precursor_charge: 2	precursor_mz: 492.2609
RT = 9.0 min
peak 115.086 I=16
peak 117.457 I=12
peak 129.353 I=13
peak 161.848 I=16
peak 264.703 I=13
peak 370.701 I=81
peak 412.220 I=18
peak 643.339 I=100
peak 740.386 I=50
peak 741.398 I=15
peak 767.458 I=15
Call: AATPPIEER (strong)
Modifications: none; Elemental formula: C42H70N12O15; Precursor mass error: -1.1 ppm; Explained intensity: 76%; Protein: Trimethylamine methyltransferase (CPZ25_014175, A0A2A5TIU4); Protein positions: 440-448; Organism: Eubacterium maltosivorans; Stretches of unproven order: A1-T3, P5-R9
Matched peaks:
115.086 a2
370.701 y6^2
412.220 y7-18^2
643.339 y5
740.386 y6

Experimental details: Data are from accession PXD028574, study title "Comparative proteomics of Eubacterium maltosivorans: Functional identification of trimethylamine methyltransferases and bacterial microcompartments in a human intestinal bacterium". The material is from Eubacterium maltosivorans. Recorded for this sample: material: cells; medium: basal medium with 2.5 g/L peptone and 2.5 g/L yeast extract; treatment: carnitine; dose: 20 mM; time: late exponential phase. Protease for the digest: trypsin. The instrument in this experiment was Orbitrap Exploris 480; ions were fragmented by HCD.